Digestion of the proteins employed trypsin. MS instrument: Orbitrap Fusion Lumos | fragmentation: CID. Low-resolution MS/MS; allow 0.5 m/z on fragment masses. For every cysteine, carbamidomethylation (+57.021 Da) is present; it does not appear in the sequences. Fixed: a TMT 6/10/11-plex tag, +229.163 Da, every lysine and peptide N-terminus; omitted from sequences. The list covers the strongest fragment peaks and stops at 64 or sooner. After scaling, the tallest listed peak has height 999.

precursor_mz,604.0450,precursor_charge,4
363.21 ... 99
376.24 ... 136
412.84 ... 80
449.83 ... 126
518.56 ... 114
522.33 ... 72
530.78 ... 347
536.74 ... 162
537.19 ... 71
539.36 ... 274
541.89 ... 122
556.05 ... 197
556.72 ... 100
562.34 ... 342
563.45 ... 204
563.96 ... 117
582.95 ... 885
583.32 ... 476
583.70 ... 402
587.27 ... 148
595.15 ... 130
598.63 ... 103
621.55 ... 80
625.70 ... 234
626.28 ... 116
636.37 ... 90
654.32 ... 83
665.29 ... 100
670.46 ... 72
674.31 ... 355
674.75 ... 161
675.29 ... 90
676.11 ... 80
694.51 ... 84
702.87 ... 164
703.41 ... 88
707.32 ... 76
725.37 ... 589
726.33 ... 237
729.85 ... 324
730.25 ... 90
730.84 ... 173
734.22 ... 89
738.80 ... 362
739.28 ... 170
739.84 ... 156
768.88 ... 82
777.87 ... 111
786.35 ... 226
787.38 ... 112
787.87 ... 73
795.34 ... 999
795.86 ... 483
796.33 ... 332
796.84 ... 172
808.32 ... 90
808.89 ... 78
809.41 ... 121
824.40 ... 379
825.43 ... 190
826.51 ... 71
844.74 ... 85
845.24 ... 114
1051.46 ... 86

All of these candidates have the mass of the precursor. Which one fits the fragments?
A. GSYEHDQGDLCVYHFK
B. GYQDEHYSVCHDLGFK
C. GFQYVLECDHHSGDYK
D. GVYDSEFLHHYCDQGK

C: GFQYVLECDHHSGDYK. Count the b and y ions that match: 7 for A, 6 for B, 18 for C and 3 for D.

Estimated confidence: firm
Peak annotations: 376.24 [y1], 522.33 [y2-17], 530.78 [y11^3+], 537.19 [y7^2+], 539.36 [y2], 562.34 [b3], 636.37 [y3-18], 654.32 [y3], 674.31 [y9^2+], 707.32 [b4-18], 725.37 [b4], 726.33 [b4 iso1], 738.80 [y10^2+], 795.34 [y11^2+], 808.32 [b11^2+], 824.40 [b5], 825.43 [b5 iso1], 845.24 [y12^2+]